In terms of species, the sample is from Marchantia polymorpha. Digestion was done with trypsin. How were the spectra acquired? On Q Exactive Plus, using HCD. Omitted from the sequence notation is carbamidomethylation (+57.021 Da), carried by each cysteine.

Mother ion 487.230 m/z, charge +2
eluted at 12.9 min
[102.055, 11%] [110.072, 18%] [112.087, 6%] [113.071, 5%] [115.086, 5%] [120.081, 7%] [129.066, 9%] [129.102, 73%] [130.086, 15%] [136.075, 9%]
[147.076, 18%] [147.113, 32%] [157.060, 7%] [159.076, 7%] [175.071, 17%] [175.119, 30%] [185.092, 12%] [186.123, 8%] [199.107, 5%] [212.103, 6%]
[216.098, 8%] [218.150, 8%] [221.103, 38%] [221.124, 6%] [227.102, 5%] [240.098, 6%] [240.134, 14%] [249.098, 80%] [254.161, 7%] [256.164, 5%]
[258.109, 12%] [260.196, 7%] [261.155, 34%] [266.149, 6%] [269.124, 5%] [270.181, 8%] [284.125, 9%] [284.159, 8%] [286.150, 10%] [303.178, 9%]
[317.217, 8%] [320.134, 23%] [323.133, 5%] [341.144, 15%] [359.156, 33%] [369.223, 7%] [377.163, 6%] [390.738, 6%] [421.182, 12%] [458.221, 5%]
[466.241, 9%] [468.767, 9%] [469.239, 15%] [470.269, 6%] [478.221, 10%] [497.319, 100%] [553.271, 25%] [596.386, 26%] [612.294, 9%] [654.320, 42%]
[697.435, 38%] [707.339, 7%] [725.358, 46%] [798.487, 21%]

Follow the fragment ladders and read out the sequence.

At charge 2+, a precursor m/z of 487.230 gives a neutral mass of 972.445 Da.

Reading from the C-terminal end, the y series starts at water plus a proton (19.018):
y1 175.119: +156.101 = R
y2 303.178: +128.059 = Q
y3 466.241: +163.063 = Y
y4 553.271: +87.030 = S
y5 654.320: +101.049 = T
y6 725.358: +71.038 = A
From the final y ion to the whole peptide (MH+): 248.09 = a gap, perhaps M(+15.99) + T

From a start of one proton (1.007), the b ions read from the N-terminal end:
b2 249.098: +248.091 = a gap, perhaps M(+15.99) + T
b3 320.134: +71.036 = A
b4 421.182: +101.048 = T

These singly charged ions give only part of the sequence: [248.091]ATSYQR.

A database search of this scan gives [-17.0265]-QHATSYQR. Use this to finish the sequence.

248.091: [-17.0265]-QH, 248.091 by calculation
Its calculated mass is 972.441 Da, and the precursor gives 972.445.

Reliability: 0.99
Peak identities: 175.119 = y1, 303.178 = y2, 466.241 = y3, 553.271 = y4, 654.320 = y5, 725.358 = y6, 249.098 = b2, 320.134 = b3, 421.182 = b4, 286.150 = y2-NH3, 707.339 = y6-H2O, 221.103 = a2, 478.221 = p-H2O 2+, 110.072 = imm. H, 112.087 = imm. R-NH3, 136.075 = imm. Y